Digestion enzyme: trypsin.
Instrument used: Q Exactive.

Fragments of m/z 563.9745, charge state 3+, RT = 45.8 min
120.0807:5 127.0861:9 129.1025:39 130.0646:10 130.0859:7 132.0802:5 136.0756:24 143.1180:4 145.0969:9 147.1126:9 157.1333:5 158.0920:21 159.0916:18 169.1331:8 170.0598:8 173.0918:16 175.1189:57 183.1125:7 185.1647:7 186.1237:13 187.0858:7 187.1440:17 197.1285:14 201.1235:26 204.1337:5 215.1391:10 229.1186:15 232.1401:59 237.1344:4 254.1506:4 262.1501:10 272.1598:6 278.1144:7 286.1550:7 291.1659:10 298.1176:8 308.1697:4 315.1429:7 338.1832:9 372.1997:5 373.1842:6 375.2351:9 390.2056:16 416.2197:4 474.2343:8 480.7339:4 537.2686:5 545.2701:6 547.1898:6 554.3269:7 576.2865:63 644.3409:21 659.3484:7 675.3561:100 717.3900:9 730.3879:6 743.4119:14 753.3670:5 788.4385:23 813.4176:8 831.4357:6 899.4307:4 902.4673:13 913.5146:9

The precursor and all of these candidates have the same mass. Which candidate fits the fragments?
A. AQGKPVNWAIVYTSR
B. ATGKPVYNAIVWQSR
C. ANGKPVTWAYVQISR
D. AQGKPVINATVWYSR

Answer: B (ATGKPVYNAIVWQSR). In terms of matched b and y ions, the counts are 3 for A, 13 for B, 3 for C and 3 for D.

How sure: very strong, 99%
Annotation:
136.0756 → Imm-Y
145.0969 → a2
158.0920 → y1-NH3
159.0916 → Imm-W
169.1331 → internal PV-CO
173.0918 → b2
175.1189 → y1
186.1237 → internal GK
197.1285 → internal PV
262.1501 → y2
278.1144 → internal YN
286.1550 → internal VW
315.1429 → internal WQ
338.1832 → y5^2
372.1997 → y3-H2O
373.1842 → y3-NH3
390.2056 → y3
416.2197 → b8^2
474.2343 → internal PVYN
545.2701 → internal PVYNA
554.3269 → b6
576.2865 → y4
675.3561 → y5
717.3900 → b7
788.4385 → y6
813.4176 → b8-H2O
831.4357 → b8
902.4673 → b9
Likely interfering peptide: TIGIVGGGQLGR, 2+, precursor 564.33. Ions: b2 215.1391, y2 232.1401, b3 272.1598, y7 644.3409, y8 743.4119, y10 913.5146